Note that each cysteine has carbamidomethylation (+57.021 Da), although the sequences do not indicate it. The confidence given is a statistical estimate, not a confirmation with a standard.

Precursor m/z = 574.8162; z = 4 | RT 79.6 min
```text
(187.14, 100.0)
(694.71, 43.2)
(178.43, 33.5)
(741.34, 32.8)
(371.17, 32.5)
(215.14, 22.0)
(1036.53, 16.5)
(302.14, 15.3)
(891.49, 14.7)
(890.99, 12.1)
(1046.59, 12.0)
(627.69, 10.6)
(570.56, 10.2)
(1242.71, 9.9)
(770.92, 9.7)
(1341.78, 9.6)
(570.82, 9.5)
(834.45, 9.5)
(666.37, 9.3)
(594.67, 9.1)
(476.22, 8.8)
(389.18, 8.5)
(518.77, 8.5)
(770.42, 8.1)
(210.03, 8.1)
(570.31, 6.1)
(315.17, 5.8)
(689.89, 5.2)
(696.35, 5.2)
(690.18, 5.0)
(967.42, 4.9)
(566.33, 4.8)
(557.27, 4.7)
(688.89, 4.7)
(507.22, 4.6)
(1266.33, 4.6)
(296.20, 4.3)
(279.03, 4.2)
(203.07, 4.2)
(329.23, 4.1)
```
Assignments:
187.14 → a2
203.07 → internal-SD
215.14 → b2
296.20 → internal-PVV
302.14 → internal-SDV
371.17 → y6²⁺
507.22 → y4
518.77 → y9²⁺
570.31 → p-H2O⁴⁺
570.56 → p-NH3⁴⁺
570.82 → p-NH3⁴⁺ isotope
688.89 → y12²⁺
694.71 → y18³⁺
741.34 → y6
770.42 → y13²⁺
770.92 → y13²⁺ isotope
834.45 → y14²⁺
890.99 → y15²⁺
891.49 → y15²⁺ isotope
1036.53 → y9
1242.71 → b11-H2O
Candidates, best first:
- TLSDVLQYVKLPVVPHAECK | fairly confident, 90%
Theoretical neutral mass: 2295.2297 Da
Bond coverage: 8 of 19
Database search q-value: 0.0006

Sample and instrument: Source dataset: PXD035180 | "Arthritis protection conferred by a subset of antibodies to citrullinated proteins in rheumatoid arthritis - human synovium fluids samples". Sample origin: Homo sapiens. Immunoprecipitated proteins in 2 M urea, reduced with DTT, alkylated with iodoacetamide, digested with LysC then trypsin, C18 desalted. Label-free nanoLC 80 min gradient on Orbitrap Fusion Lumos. Sample details: material: synovial fluid, immunoprecipitated; clinical group: rheumatoid arthritis. Proteolysis was carried out with trypsin. Fragmentation: HCD; instrument: Orbitrap Fusion Lumos.